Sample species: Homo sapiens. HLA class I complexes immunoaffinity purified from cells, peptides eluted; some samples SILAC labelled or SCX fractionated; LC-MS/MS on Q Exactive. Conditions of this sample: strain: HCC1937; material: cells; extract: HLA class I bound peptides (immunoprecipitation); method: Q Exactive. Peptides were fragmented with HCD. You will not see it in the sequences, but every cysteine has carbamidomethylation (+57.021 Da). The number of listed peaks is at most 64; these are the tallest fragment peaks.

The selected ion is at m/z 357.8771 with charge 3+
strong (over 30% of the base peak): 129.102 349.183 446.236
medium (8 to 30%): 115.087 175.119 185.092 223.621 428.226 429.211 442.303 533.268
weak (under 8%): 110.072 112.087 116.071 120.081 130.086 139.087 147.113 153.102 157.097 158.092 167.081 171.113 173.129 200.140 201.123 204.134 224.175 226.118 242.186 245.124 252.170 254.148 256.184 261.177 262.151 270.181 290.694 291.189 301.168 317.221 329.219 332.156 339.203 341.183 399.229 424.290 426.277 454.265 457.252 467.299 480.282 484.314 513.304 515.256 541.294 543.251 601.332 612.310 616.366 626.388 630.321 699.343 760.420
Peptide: LKLSPSPSSR [0.98]
Mods: none; Elemental formula: C46H82N14O15; Calculated mass: 1070.6084 Da; Mass error: +1.0 ppm; Share of listed intensity explained: 63%; Order not fixed by the main ion series: L1-K2, L3-S4
Annotation:
y1: 175.119
y2: 262.151
y3: 349.183
y4: 446.236
y4++: 223.621
y5: 533.268
y6: 630.321
b2: 242.186
b4: 442.303
b5++: 270.181
b6: 626.388
y1-NH3: 158.092
y2-NH3: 245.124
y3-NH3: 332.156
y4-H2O: 428.226
y4-NH3: 429.211
y5-H2O: 515.256
y6-H2O: 612.310
y7-H2O: 699.343
b2-H2O: 224.175
b4-H2O: 424.290
b5-H2O++: 261.177
internal SP-CO: 157.097
internal SP-H2O: 167.081
internal LS-CO: 173.129
internal SP: 185.092
internal LS: 201.123
internal KLS: 329.219
immonium R-NH3: 112.087